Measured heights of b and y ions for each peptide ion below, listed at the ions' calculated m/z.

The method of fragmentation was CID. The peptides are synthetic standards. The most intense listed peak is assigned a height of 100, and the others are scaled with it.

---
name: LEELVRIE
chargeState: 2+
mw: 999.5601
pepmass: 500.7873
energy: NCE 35
moz: [887.483, 853.514, 758.441, 740.430, 629.398, 584.329, 516.314, 485.261, 444.245, 427.261, 417.246, 379.724, 372.177, 370.719, 315.203, 261.145, 243.134, 148.060]
abundance: [6.2, 13.6, 100.0, 32.1, 29.6, 24.7, 34.6, 34.6, 19.8, 8.6, 51.9, 6.2, 19.8, 16.1, 1.2, 16.1, 42.0, 1.2]
assignment: ["y7", "b7", "y6", "b6", "y5", "b5", "y4", "b4", "y7++", "b7++", "y3", "y6++", "b3", "b6++", "y5++", "y2", "b2", "y1"]

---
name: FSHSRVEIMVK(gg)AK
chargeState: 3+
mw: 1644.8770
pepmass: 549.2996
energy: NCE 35
moz: [956.495, 932.523, 843.411, 803.481, 750.393, 714.874, 714.368, 706.396, 690.397, 637.866, 615.300, 594.350, 593.805, 559.356, 478.751, 466.765, 460.288, 459.199, 422.209, 402.244, 372.167, 357.688, 345.702, 308.154, 235.108, 218.150]
abundance: [7.4, 3.7, 11.1, 18.5, 29.6, 14.8, 7.4, 100.0, 40.7, 96.3, 3.7, 18.5, 14.8, 37.0, 74.1, 7.4, 33.3, 7.4, 44.4, 3.7, 7.4, 7.4, 7.4, 7.4, 7.4, 3.7]
assignment: ["b8", "y7", "b7", "y6", "b12++", "b11++", "b6", "y11++", "y5", "y10++", "b5", "y9++", "b10++", "y4", "b8++", "y7++", "y3", "b4", "b7++", "y6++", "b3", "b6++", "y5++", "b5++", "b2", "y2"]

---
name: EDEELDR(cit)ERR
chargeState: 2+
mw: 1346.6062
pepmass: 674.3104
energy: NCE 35
moz: [1173.502, 1017.401, 974.501, 845.459, 732.375, 731.273, 617.348, 616.246, 609.789, 552.276, 503.162, 487.754, 460.263, 444.683, 423.233, 374.119, 366.691, 331.220]
abundance: [3.0, 6.0, 9.0, 5.0, 8.0, 22.0, 30.0, 4.0, 18.0, 100.0, 3.0, 11.0, 6.0, 1.0, 14.0, 2.0, 1.0, 35.0]
assignment: ["b9", "b8", "y7", "y6", "y5", "b6", "y4", "b5", "y9++", "y8++", "b4", "y7++", "y3", "b7++", "y6++", "b3", "y5++", "y2"]

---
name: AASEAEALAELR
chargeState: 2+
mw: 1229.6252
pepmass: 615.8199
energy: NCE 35
moz: [1088.558, 1056.521, 1001.526, 943.437, 872.484, 814.394, 801.446, 743.357, 672.404, 630.273, 601.367, 580.301, 559.236, 544.783, 501.267, 488.283, 430.193, 417.246, 359.156, 288.203, 230.114, 175.119]
abundance: [10.0, 24.0, 6.0, 26.0, 35.0, 100.0, 52.0, 94.0, 47.0, 21.0, 30.0, 3.0, 33.0, 25.0, 3.0, 96.0, 11.0, 71.0, 6.0, 34.0, 2.0, 3.0]
assignment: ["y10", "b11", "y9", "b10", "y8", "b9", "y7", "b8", "y6", "b7", "y5", "y11++", "b6", "y10++", "y9++", "y4", "b5", "y3", "b4", "y2", "b3", "y1"]

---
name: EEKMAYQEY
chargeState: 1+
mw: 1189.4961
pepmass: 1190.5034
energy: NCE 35
moz: [1061.461, 1009.430, 932.418, 880.387, 804.323, 752.328, 673.283, 602.246, 589.265, 518.228, 439.182, 387.187]
abundance: [39.0, 100.0, 85.0, 54.0, 19.0, 69.0, 5.0, 7.0, 38.0, 24.0, 4.0, 5.0]
assignment: ["y8", "b8", "y7", "b7", "y6", "b6", "y5", "y4", "b5", "b4", "y3", "b3"]

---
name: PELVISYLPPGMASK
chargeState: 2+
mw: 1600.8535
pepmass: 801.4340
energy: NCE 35
moz: [1375.765, 1368.723, 1297.686, 1262.681, 1163.613, 1050.529, 1012.571, 963.497, 915.519, 752.908, 688.386, 687.349, 639.371, 590.297, 552.339, 439.255, 340.187]
abundance: [3.0, 1.0, 1.0, 4.0, 22.0, 36.0, 2.0, 15.0, 36.0, 1.0, 13.0, 100.0, 6.0, 5.0, 11.0, 11.0, 8.0]
assignment: ["y13", "b13", "b12", "y12", "y11", "y10", "b9", "y9", "b8", "y14++", "y13++", "y7", "b6", "y6", "b5", "b4", "b3"]

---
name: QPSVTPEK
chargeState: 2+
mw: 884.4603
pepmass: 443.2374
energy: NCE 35
moz: [757.409, 739.362, 660.356, 610.320, 573.324, 513.267, 474.256, 412.219, 379.208, 373.208, 330.682, 313.151, 276.155, 226.119, 147.113]
abundance: [2.0, 2.0, 9.0, 3.0, 3.0, 12.0, 100.0, 83.0, 3.0, 41.0, 19.0, 3.0, 11.0, 2.0, 4.0]
assignment: ["y7", "b7", "y6", "b6", "y5", "b5", "y4", "b4", "y7++", "y3", "y6++", "b3", "y2", "b2", "y1"]

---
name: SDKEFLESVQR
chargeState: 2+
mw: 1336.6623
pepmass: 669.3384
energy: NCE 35
moz: [1163.558, 1135.611, 1035.499, 1007.516, 936.431, 878.473, 849.399, 731.405, 720.356, 625.822, 618.321, 607.272, 568.309, 518.253, 489.278, 460.204, 402.246, 331.161, 303.178]
abundance: [5.0, 2.0, 4.0, 59.0, 3.0, 100.0, 17.0, 51.0, 20.0, 5.0, 55.0, 19.0, 79.0, 3.0, 43.0, 34.0, 6.0, 7.0, 6.0]
assignment: ["b10", "y9", "b9", "y8", "b8", "y7", "b7", "y6", "b6", "y10++", "y5", "b5", "y9++", "b9++", "y4", "b4", "y3", "b3", "y2"]

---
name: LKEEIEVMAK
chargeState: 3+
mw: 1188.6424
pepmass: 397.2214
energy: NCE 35
moz: [841.467, 742.398, 690.385, 613.356, 577.301, 538.786, 522.276, 500.271, 486.757, 474.739, 448.259, 421.237, 371.703, 371.229, 349.190, 345.696, 307.181, 289.154, 250.639, 242.186, 224.633, 218.150, 175.099, 147.113]
abundance: [3.0, 15.0, 1.0, 21.0, 63.0, 25.0, 2.0, 22.0, 2.0, 3.0, 100.0, 10.0, 40.0, 2.0, 58.0, 8.0, 38.0, 6.0, 2.0, 7.0, 16.0, 18.0, 4.0, 6.0]
assignment: ["b7", "b6", "y6", "b5", "y5", "y9++", "b9++", "b4", "b8++", "y8++", "y4", "b7++", "b6++", "b3", "y3", "y6++", "b5++", "y5++", "b4++", "b2", "y4++", "y2", "y3++", "y1"]